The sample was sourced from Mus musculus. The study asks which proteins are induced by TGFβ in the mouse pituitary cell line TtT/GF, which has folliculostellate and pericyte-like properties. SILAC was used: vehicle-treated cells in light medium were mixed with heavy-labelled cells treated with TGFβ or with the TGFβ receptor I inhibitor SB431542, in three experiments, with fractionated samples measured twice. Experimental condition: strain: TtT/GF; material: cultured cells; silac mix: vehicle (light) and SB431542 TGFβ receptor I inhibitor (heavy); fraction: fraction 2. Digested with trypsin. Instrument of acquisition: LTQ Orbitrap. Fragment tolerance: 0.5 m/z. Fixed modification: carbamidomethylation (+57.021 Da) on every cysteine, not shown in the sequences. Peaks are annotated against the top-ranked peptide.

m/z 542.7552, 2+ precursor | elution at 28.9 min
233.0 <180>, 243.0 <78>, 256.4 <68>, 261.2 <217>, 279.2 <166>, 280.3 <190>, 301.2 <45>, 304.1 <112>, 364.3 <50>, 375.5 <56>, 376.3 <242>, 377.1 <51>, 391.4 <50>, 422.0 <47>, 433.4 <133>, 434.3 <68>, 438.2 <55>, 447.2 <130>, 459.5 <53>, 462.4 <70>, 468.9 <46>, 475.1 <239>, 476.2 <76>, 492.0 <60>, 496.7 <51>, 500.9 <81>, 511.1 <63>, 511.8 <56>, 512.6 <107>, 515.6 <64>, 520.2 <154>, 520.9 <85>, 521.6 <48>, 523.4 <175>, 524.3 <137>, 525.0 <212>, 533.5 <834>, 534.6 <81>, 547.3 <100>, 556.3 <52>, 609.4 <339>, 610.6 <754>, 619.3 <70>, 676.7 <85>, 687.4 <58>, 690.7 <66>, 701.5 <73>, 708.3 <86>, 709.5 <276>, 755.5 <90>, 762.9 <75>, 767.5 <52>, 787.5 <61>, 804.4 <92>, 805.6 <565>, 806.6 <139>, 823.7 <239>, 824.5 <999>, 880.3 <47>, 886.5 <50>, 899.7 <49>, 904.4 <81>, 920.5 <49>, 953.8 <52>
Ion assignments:
280.3 y2 +VR(+6)
523.4 y4 +NE
610.6 y5 +S
709.5 y6 +V
824.5 y7 +D
261.2 b2 +ME
376.3 b3 +D
805.6 b7
904.4 b8 +V
391.4 y3-H2O
787.5 b7-H2O
886.5 b8-H2O
533.5 p-H2O(2+)
806.6 b7 iso1
Call: MEDVSNEVR(+6) (near certain)
Mods: a heavy SILAC label on R9
Molecular formula: C36[13C]6H71N13O18S
Calculated mass: 1083.4962 Da
Share of listed intensity explained: 50%
Bond coverage: 6 of 8
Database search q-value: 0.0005
Protein match: Versican core protein (Vcan, E9PYH0)
Location: 2277-2285
Species: Mus musculus
Residues whose order the peaks leave open: M1-E2, N6-E7